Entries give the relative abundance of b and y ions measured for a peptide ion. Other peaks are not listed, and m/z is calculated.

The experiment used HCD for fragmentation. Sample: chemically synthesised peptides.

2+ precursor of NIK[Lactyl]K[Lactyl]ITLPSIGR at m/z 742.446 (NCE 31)
175.119  100.0% y1
228.134  15.7% b2
232.140  12.5% y2
345.224  1.8% y3
428.250  57.7% b3
432.257  1.1% y4
478.295  0.7% b7²⁺
528.824  0.8% y9²⁺
529.309  76.4% y5
628.366  11.7% b4
628.882  10.1% y10²⁺
642.393  19.2% y6
655.390  17.9% b11²⁺
741.451  2.3% b5
856.525  76.9% y8
1056.641  40.3% y9
1252.751  1.1% b10
1256.757  20.2% y10

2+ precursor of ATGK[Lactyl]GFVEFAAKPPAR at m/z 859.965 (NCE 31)
173.092  7.9% b2
175.119  24.1% y1
230.114  15.4% b3
246.156  1.1% y2
343.209  13.4% y3
440.262  100.0% y4
487.251  3.3% b5
543.309  4.0% y10²⁺
568.357  16.4% y5
576.290  5.5% b11²⁺
616.843  3.3% y11²⁺
634.320  7.5% b6
639.394  10.4% y6
645.354  1.8% y12²⁺
710.431  16.3% y7
733.388  3.8% b7
737.390  3.1% b14²⁺
745.412  3.3% y13²⁺
773.922  0.4% y14²⁺
824.446  2.3% y15²⁺
857.499  20.6% y8
862.430  2.3% b8
986.542  33.9% y9
1009.499  4.4% b9
1080.536  4.4% b10
1085.610  42.2% y10
1151.573  3.3% b11
1232.679  2.8% y11
1289.700  21.0% y12
1544.811  1.8% b15
1546.838  3.0% y14

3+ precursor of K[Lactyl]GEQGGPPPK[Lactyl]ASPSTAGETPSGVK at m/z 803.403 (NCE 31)
147.113  66.6% y1
258.145  22.3% b2
303.203  3.8% y3
363.674  32.0% b7²⁺
387.187  26.4% b3
423.222  4.1% y9²⁺
487.287  86.9% y5
515.246  23.7% b4
560.785  23.5% b10²⁺
565.788  30.2% y12²⁺
588.335  60.8% y6
609.304  8.9% y13²⁺
629.289  55.5% b6
744.881  9.8% y15²⁺
774.399  98.6% y8
823.394  24.0% b8
841.933  25.7% y17²⁺
845.436  13.2% y9
890.460  30.0% y18²⁺
920.447  4.4% b9
946.484  18.2% y10
947.481  9.6% y20²⁺
1033.516  14.1% y11
1120.563  21.1% b10
1130.569  100.0% y12
1288.638  9.6% y14

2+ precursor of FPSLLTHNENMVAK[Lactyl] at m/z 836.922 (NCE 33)
110.071  29.2% Imm-H
245.128  52.2% b2
332.160  31.8% b3
445.245  30.6% b4
507.737  16.1% y8²⁺
558.261  15.7% y9²⁺
671.345  14.8% y11²⁺
714.861  15.3% y12²⁺
763.388  58.3% y13²⁺
796.435  10.5% b7
877.408  61.6% y7
1014.467  95.2% y8
1115.515  100.0% y9
1228.599  62.4% y10
1428.715  30.3% y12

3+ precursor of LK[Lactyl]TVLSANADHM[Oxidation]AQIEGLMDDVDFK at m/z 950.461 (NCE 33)
147.113  25.5% y1
294.181  73.3% y2
312.155  7.0% y5²⁺
314.207  100.0% b2
409.208  43.8% y3
415.255  51.4% b3
508.277  28.3% y4
623.304  26.0% y5
738.330  18.5% y6
869.371  28.1% y7
882.900  12.2% y15²⁺
1039.476  38.9% y9
1068.472  8.7% y19²⁺
1111.988  13.2% y20²⁺
1168.519  38.6% y10
1168.530  38.6% y21²⁺
1218.064  8.2% y22²⁺
1268.588  19.5% y23²⁺
1281.603  18.2% y11
1368.646  9.1% y24²⁺
1480.699  24.3% y13

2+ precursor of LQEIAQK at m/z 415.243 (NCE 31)
147.113  36.3% y1
230.150  1.2% y4²⁺
242.150  52.1% b2
275.171  22.2% y2
346.208  39.2% y3
358.701  4.1% y6²⁺
371.193  19.2% b3
459.293  29.3% y4
484.277  5.1% b4
555.314  3.4% b5
588.335  100.0% y5
683.372  0.9% b6
716.394  49.3% y6

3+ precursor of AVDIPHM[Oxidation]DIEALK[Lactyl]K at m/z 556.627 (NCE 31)
147.113  33.6% y1
171.113  77.8% b2
266.179  1.0% y4²⁺
286.140  32.3% b3
347.229  34.3% y2
399.224  8.4% b4
460.313  3.5% y3
518.273  1.7% y8²⁺
531.350  13.1% y4
586.803  14.5% y9²⁺
635.329  100.0% y10²⁺
660.393  12.7% y5
691.871  11.0% y11²⁺
749.385  9.6% y12²⁺
761.385  7.8% b13²⁺
773.477  2.7% y6
798.919  1.3% y13²⁺
888.504  4.5% y7
1035.539  10.4% y8
1172.598  4.9% y9
1269.651  5.1% y10

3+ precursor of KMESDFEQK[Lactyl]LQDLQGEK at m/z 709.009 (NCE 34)
147.113  84.3% y1
333.177  40.0% y3
461.235  19.8% y4
574.320  47.0% y5
591.244  24.6% b5
598.269  28.9% b9²⁺
689.346  80.0% y6
738.313  25.5% b6
817.405  100.0% y7
867.355  33.9% b7
930.489  98.2% y8
995.414  58.3% b8
1130.605  30.0% y9
1195.530  21.2% b9

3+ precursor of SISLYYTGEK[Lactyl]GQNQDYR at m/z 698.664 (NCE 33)
175.119  22.6% y1
201.123  61.0% b2
288.155  26.8% b3
338.182  79.4% y2
401.239  5.4% b4
412.188  1.0% y6²⁺
453.209  18.1% y3
540.757  10.1% y8²⁺
564.303  3.1% b5
581.268  14.9% y4
633.789  1.3% y10²⁺
684.313  5.6% y11²⁺
695.311  40.3% y5
765.845  1.2% y12²⁺
823.369  15.6% y6
828.414  1.1% b7
880.391  100.0% y7
1014.478  1.0% b9
1080.507  31.5% y8
1209.549  6.5% y9
1266.571  34.8% y10
1367.619  25.0% y11
1530.682  6.5% y12
1693.745  1.6% y13